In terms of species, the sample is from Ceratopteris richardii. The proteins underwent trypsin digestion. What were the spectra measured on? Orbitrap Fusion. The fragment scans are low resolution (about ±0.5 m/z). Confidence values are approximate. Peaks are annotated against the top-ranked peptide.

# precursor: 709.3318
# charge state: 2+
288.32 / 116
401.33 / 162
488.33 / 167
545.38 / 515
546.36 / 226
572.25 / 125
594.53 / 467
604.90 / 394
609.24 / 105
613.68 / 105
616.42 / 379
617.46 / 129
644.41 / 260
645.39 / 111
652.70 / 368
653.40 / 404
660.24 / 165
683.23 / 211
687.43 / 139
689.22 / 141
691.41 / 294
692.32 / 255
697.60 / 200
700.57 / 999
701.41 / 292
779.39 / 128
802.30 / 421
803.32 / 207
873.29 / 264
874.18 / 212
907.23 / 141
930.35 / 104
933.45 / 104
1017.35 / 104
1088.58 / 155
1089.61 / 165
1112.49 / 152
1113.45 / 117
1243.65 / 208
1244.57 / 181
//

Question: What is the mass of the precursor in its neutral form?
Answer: 1416.649 Da. Working: subtract the proton mass 1.00728 from the m/z, then multiply by 2.

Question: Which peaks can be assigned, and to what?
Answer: 288.32 -> y2 +LR | 401.33 -> y3 +L | 488.33 -> y4 +S | 545.38 -> y5 +G | 616.42 -> y6 +A | 687.43 -> y7 +A | 1088.58 -> y11 | 609.24 -> y12++ +E | 652.70 -> y13++ +S | 802.30 -> b8 | 873.29 -> b9 +A | 930.35 -> b10 +G | 1017.35 -> b11 +S | 1243.65 -> b13 +LL | 1112.49 -> b12-H2O | 700.57 -> p-H2O++ | 546.36 -> y5 isotope | 617.46 -> y6 isotope | 803.32 -> b8 isotope | 1244.57 -> b13 isotope

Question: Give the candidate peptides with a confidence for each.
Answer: {"(ac)-ASEGDDNAAGSLLR": "99%"}

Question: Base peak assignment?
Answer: Identity of m/z 700.57: p-H2O++ - the whole peptide after loss of water.

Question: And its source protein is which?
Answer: UspA domain-containing protein (KP509_18G028900, A0A8T2SQH8), residues 2 to 15.

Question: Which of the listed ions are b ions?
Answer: b8, b9, b10, b11 and b13.

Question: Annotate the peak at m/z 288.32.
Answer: The signal at m/z 288.32 corresponds to y2, namely the last 2 residues (LR), charge 1+.